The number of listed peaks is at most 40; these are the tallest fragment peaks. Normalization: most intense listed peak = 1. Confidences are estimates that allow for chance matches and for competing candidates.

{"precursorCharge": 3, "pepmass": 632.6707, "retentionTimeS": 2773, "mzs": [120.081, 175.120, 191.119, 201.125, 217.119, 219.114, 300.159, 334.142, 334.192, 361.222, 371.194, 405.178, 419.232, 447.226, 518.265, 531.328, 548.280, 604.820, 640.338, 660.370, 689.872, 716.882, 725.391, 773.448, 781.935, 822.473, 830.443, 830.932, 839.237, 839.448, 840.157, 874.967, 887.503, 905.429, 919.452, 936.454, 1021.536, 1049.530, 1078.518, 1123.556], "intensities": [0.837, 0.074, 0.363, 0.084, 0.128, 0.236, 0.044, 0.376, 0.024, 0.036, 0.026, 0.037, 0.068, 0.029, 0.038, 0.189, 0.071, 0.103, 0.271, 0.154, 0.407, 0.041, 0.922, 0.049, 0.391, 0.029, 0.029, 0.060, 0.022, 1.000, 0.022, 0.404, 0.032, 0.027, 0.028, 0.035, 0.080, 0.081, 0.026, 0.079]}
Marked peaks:
* 175.120 = y1
* 361.222 = y3
* 531.328 = y5
* 660.370 = y6
* 887.503 = y8
* 548.280 = y10++
* 604.820 = y11++
* 640.338 = y12++
* 689.872 = y13++
* 725.391 = y14++
* 781.935 = y15++
* 839.448 = y16++
* 874.967 = y17++
* 219.114 = b2
* 334.142 = b3
* 447.226 = b4
* 518.265 = b5
* 1123.556 = b11
* 1078.518 = y10-NH3
* 716.882 = y14-NH3++
* 830.443 = y16-H2O++
* 830.932 = y16-NH3++
* 191.119 = a2
* 419.232 = a4
* 201.125 = int. LS
* 300.159 = int. ADI
* 371.194 = int. ADIA
* 120.081 = F immonium
Top candidate: FADIAVALGENIEGLSVR + a sodium ion in place of a proton (+21.982 Da) (site open)
Conf.: 0.90
Observed mass: 1894.990 Da

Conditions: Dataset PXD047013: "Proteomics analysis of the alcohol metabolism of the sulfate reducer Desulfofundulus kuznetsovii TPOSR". Taxonomy: Desulfofundulus sp. TPOSR. Sample details: strain: TPOSR (DSM 110707); genome: GCF_011393055.1; material: cells; treatment: methanol (20 mM) as electron donor; time: mid-exponential phase. Digest: trypsin. Fragment spectra were generated by HCD and measured on Orbitrap Exploris 480.